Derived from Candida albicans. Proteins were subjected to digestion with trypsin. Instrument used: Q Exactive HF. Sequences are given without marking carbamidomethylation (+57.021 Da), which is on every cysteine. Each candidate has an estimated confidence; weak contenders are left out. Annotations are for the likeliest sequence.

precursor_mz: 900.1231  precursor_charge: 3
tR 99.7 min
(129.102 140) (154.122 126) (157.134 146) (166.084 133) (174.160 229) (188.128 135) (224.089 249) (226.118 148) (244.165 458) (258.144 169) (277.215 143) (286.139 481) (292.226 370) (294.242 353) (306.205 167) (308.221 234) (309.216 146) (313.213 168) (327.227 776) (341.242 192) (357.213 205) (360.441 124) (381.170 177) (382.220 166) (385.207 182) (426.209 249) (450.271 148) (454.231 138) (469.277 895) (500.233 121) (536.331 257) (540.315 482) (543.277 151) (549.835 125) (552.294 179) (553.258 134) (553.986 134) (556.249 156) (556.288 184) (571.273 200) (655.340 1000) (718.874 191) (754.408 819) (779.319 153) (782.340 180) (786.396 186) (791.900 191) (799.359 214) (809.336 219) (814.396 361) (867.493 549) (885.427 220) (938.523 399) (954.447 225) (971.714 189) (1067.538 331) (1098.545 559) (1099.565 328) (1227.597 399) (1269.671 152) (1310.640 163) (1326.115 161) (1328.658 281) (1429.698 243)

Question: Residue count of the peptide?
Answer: Length: 27 residues.

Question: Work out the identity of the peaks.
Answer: 129.102: y1-H2O, 226.118: internal-PQ, 244.165: y2, 258.144: a3, 286.139: b3, 357.213: a4, 385.207: b4, 469.277: y4, 500.233: b5, 540.315: y5, 543.277: a6, 553.258: b6-H2O, 571.273: b6, 655.340: y6, 754.408: y7, 786.396: a9, 814.396: b9, 867.493: y8, 885.427: b10, 938.523: y9, 954.447: b11-H2O, 1067.538: b12-H2O, 1098.545: y10, 1227.597: y11, 1269.671: b14, 1310.640: y12-H2O, 1328.658: y12, 1429.698: y13

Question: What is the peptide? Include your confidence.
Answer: N[+0.9840]GLVDASGVASLLATTECAIVDAPQPK [0.98]

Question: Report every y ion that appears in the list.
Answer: y2, y4, y5, y6, y7, y8, y9, y10, y11, y12 and y13.

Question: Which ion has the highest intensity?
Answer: The signal at m/z 655.340 corresponds to y6, namely the last 6 residues (DAPQPK), charge 1+.

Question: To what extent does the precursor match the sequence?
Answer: Calc. m/z 900.1250, error -2.1 ppm.

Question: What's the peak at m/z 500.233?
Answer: The identity of the m/z 500.233 peak is b5: the first 5 residues (NGLVD), charge 1+.